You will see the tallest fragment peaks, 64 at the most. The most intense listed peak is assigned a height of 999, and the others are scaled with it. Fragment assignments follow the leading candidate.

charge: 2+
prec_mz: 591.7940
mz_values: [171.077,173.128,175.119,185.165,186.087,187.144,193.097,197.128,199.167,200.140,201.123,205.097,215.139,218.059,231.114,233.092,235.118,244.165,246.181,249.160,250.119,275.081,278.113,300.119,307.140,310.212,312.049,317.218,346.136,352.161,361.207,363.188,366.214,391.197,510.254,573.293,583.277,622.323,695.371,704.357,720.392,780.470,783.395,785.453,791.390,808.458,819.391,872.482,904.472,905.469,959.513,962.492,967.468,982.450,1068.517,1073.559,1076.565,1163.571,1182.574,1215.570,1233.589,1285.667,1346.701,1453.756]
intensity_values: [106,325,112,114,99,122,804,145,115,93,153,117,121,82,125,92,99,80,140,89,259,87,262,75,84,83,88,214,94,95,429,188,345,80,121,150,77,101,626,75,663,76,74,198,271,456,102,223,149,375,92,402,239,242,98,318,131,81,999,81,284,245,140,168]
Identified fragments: 193.097 -> a(1), 250.119 -> a(2), 278.113 -> b(2), 307.140 -> a(3), 363.188 -> y(3), 510.254 -> y(4), 583.277 -> precursor-NH3 2+, 720.392 -> y(6), 905.469 -> y(8), 962.492 -> y(9), 1182.574 -> precursor
Possible peptides:
1) (+57.02)-YGGQPLFSEK (confidence 60%)
2) something unlisted (confidence 40%)
Neutral mass: 1181.573 Da

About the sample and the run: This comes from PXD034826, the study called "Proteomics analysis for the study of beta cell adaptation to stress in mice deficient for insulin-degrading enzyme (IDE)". The material is from Mus musculus. Recorded for this sample: strain: NOD; material: pancreatic islets. The peptides come from proteins digested with trypsin. The instrument was timsTOF. Charge deconvolution was applied to those fragments whose charge was readable.